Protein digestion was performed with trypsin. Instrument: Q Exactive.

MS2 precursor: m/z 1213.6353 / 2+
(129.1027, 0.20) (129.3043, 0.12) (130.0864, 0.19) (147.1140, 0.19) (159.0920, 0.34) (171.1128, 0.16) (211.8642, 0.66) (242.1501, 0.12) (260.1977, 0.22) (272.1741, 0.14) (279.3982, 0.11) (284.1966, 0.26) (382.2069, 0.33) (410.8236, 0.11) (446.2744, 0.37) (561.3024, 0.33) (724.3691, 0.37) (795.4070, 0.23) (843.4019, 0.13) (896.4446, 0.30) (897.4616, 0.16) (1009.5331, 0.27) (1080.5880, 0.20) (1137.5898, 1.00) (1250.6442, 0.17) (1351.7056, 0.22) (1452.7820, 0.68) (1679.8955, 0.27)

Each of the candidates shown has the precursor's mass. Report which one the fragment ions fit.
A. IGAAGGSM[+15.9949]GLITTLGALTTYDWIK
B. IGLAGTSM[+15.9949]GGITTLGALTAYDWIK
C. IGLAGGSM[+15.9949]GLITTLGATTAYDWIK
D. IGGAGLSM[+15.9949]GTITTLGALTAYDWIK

B
Matched fragment ions of the b and y series: 7 for A, 15 for B, 9 for C and 13 for D.

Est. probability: 0.99
Peak labels: 129.1027 (y1-H2O), 130.0864 (y1-NH3), 147.1140 (y1), 159.0920 (imm(W)), 171.1128 (b2), 242.1501 (int GLA), 260.1977 (y2), 284.1966 (b3), 446.2744 (y3), 561.3024 (y4), 724.3691 (y5), 795.4070 (y6), 843.4019 (b10-H2O), 896.4446 (y7), 1009.5331 (y8), 1080.5880 (y9), 1137.5898 (y10), 1351.7056 (y12), 1452.7820 (y13), 1679.8955 (y16)